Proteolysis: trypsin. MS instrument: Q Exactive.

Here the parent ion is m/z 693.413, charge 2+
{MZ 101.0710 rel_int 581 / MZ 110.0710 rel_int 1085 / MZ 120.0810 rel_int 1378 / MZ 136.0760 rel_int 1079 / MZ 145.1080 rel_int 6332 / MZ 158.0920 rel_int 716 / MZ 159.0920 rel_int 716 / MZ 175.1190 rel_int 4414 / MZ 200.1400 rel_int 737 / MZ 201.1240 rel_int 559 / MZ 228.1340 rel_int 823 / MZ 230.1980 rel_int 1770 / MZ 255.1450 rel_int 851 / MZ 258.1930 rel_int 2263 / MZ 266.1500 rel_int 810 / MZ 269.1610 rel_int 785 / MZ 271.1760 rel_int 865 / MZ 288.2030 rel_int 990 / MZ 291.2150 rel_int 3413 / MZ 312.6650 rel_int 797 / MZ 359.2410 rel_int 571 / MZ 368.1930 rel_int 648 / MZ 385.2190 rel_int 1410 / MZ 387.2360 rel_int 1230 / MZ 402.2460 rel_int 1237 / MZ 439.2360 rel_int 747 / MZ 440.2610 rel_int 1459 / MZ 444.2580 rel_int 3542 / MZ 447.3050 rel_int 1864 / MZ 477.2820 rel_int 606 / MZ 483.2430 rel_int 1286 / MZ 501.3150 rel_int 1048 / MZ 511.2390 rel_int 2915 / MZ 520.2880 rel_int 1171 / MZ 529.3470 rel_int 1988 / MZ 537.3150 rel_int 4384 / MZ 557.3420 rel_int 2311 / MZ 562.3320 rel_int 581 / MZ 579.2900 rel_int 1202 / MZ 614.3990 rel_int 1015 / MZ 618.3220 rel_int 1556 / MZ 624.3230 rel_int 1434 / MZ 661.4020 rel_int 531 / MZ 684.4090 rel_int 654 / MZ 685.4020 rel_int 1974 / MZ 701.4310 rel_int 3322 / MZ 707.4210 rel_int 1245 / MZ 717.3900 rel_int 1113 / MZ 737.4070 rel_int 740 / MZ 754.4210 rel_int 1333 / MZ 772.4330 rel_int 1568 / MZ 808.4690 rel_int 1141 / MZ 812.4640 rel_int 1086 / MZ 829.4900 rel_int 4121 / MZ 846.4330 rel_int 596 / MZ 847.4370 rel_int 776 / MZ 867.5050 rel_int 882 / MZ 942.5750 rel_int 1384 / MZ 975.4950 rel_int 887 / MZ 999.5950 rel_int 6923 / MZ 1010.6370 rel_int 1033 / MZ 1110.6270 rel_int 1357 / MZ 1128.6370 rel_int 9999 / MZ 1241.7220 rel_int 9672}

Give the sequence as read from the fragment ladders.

At charge 2+, a precursor m/z of 693.413 gives a neutral mass of 1384.811 Da.

y ladder from the C-terminus, baseline water + proton = 19.018:
y1 175.1190: +156.1012 = R
y2 288.2030: +113.0840 = L/I
y3 402.2460: +114.0430 = N
y4 501.3150: +99.0690 = V
y5 614.3990: +113.0840 = L/I
y6 701.4310: +87.0320 = S
y7 829.4900: +128.0590 = Q
y8 942.5750: +113.0850 = L/I
y9 999.5950: +57.0200 = G
y10 1128.6370: +129.0420 = E
The last y ion falls 257.18 short of MH+, which corresponds to L/I with the terminal +144.10

b ladder, read from the N-terminal end, beginning with a proton (1.007):
b1 258.1930: +257.1857 = L/I with the terminal +144.10
b2 387.2360: +129.0430 = E
b3 444.2580: +57.0220 = G
b4 557.3420: +113.0840 = L/I
b5 685.4020: +128.0600 = Q
b6 772.4330: +87.0310 = S

Matched to [iTRAQ4plex]-IEGLQSLVNLR, 1384.816 Da calc. The steps do not tell L from I, so the letters chosen there are not shown by the ladders.

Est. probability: 99%
Peak annotations: y1 +R at 175.1190; y2 +L at 288.2030; y3 +N at 402.2460; y4 +V at 501.3150; y5 +L at 614.3990; y6 +S at 701.4310; y7 +Q at 829.4900; y8 +L at 942.5750; y9 +G at 999.5950; y10 +E at 1128.6370; b1 +[iTRAQ4plex]-I at 258.1930; b2 +E at 387.2360; b3 +G at 444.2580; b4 +L at 557.3420; b5 +Q at 685.4020; b6 +S at 772.4330; y1-NH3 at 158.0920; y2-NH3 at 271.1760; y3-NH3 at 385.2190; y7-NH3 at 812.4640; y10-H2O at 1110.6270; b6-H2O at 754.4210; b7-H2O at 867.5050; a1 at 230.1980; a2 at 359.2410; a4 at 529.3470; prec-H2O^2 at 684.4090; int NL-CO at 200.1400; int SL at 201.1240; int NL at 228.1340; Imm-Q at 101.0710; intact tag at 145.1080